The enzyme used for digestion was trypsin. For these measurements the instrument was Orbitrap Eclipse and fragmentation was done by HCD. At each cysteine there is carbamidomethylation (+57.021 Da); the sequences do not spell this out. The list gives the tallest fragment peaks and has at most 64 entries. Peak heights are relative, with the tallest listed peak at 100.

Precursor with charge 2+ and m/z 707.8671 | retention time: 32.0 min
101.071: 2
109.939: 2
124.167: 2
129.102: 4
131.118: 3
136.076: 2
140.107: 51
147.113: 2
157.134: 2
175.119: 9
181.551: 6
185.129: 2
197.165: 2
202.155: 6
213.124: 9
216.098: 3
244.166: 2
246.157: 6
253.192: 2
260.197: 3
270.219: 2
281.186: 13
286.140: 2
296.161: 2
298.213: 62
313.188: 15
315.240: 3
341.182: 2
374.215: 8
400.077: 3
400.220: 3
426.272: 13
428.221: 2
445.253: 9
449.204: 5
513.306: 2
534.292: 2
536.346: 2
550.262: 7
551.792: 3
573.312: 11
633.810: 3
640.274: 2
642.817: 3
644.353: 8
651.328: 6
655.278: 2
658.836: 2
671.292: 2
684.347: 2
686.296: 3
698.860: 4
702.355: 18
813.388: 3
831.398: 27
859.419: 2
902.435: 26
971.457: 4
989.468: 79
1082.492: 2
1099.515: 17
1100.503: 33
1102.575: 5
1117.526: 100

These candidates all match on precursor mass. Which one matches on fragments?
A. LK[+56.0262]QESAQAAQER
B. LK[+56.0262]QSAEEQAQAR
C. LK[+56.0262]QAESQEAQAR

B, peptide LK[+56.0262]QSAEEQAQAR. Matched b and y ions stand at 7 for A, 14 for B and 10 for C.

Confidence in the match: probable, 90%
Explained peaks: 175.119 = y1+, 246.157 = y2+, 374.215 = y3+, 445.253 = y4+, 573.312 = y5+, 702.355 = y6+, 831.398 = y7+, 902.435 = y8+, 989.468 = y9+, 1117.526 = y10+, 651.328 = y11++, 298.213 = b2+, 426.272 = b3+, 513.306 = b4+, 684.347 = y6-H2O+, 813.388 = y7-H2O+, 971.457 = y9-H2O+, 1099.515 = y10-H2O+, 1100.503 = y10-NH3+, 550.262 = y10-H2O++, 642.817 = y11-NH3++, 281.186 = b2-NH3+, 270.219 = a2+, 698.860 = p-H2O++, 216.098 = internal QS, 313.188 = internal K[+56.0262]Q, 400.220 = internal K[+56.0262]QS, 101.071 = Q immonium